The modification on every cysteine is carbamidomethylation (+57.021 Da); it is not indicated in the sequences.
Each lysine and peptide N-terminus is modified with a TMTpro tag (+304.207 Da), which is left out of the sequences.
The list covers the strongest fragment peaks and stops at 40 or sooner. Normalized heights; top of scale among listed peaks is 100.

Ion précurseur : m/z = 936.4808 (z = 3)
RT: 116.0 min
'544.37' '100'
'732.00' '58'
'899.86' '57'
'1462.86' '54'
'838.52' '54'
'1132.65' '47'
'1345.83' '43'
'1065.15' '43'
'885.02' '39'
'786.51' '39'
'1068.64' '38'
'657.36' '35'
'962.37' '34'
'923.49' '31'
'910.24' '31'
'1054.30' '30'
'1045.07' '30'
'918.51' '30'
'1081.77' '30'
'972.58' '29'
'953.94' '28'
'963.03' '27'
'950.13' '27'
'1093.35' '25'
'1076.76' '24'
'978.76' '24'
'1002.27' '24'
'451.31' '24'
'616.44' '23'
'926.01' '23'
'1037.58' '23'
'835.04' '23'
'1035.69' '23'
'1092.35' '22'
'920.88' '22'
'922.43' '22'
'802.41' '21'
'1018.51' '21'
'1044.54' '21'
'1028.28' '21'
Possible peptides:
* ASEVFVSFQYPEFSVELPNTGR, 90%
Modified residues: only the fixed ones | Molecular formula: C123[13C]7H192N28[15N]2O39 | Bonds covered: 7 of 21 | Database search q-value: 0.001 | Precursor neutral mass: 2806.421 Da | Termini: one end was not made by the enzyme
Annotation: 544.37: y(5), 657.36: y(6), 732.00: b(10)++, 786.51: y(7), 838.52: b(5), 918.51: b(13)++, 962.37: b(14)++, 972.58: y(9), 1132.65: b(17)++, 1345.83: y(12), 1462.86: b(10)

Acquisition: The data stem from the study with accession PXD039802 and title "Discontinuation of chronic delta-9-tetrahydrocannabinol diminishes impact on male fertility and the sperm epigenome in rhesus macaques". The sample was obtained from Macaca mulatta. Experimental condition: run type: fraction series; material: seminal fluid; mixed conditions: pre-THC, moderate THC, heavy THC and post-discontinuation samples plus pooled reference. Peptides were generated by digestion with trypsin. Tandem mass spectra were obtained on Orbitrap Fusion. Low-resolution MS/MS; allow 0.5 m/z on fragment masses.